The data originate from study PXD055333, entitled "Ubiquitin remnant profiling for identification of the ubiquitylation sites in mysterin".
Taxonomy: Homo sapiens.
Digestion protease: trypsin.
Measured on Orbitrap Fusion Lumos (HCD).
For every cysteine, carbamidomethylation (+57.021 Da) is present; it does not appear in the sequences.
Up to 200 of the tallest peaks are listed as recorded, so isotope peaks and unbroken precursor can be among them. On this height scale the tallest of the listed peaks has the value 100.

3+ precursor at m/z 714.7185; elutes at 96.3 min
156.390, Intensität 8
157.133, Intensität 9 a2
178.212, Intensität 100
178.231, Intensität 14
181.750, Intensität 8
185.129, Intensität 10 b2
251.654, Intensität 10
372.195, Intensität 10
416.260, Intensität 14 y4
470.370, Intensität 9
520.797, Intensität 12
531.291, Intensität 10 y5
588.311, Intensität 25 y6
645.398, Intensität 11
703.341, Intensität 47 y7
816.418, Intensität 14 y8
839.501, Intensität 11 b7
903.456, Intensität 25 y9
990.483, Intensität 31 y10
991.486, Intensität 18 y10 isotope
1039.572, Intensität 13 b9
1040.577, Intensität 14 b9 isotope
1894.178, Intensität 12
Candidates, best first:
1. AIEK[GG]LAVEALSSLDGDLAGR (prob. 99%)
Modifications: a diglycine remnant of ubiquitin on K4 | Chemical formula: C91H156N26O33 | Source protein: Creatine kinase B-type (CKB, P12277) | Protein's organism: Homo sapiens | Neutral mass: 2141.134 Da | Residues the ladder does not order: A1-I2, E3-V7, E8-A9, L17-R20